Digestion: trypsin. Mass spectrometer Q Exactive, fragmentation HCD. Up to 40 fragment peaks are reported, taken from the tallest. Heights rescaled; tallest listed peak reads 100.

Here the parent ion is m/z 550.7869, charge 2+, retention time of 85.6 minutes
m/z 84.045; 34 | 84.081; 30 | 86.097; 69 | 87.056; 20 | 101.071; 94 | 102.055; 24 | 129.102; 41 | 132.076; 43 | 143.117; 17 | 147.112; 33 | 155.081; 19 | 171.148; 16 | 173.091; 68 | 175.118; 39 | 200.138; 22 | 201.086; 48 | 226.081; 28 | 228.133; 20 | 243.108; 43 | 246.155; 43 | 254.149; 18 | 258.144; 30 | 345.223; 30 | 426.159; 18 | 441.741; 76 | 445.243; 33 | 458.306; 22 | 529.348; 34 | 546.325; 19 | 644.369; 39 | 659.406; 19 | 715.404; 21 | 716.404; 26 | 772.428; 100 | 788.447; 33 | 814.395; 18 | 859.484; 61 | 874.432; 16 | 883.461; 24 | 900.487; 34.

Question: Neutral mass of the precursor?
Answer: The value is 1099.559 Da, the product of (m/z − 1.00728) and 2.

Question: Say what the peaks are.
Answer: 175.118 = y1 | 246.155 = y2 | 345.223 = y3 | 458.306 = y4 | 529.348 = y5 | 644.369 = y6 | 715.404 = y7 | 772.428 = y8 | 900.487 = y9 | 201.086 = b2 | 883.461 = y9-17 | 441.741 = y9-18(2+) | 173.091 = a2 | 84.045 = E-18 immonium | 86.097 = L/I immonium | 101.071 = Q immonium | 102.055 = E immonium

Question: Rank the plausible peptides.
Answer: AEQGADALVAR 99%

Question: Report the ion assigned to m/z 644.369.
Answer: You are looking at y6 at m/z 644.369, which corresponds to the last 6 residues (DALVAR), charge 1+.

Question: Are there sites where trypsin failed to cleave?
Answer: Missed cleavages: none.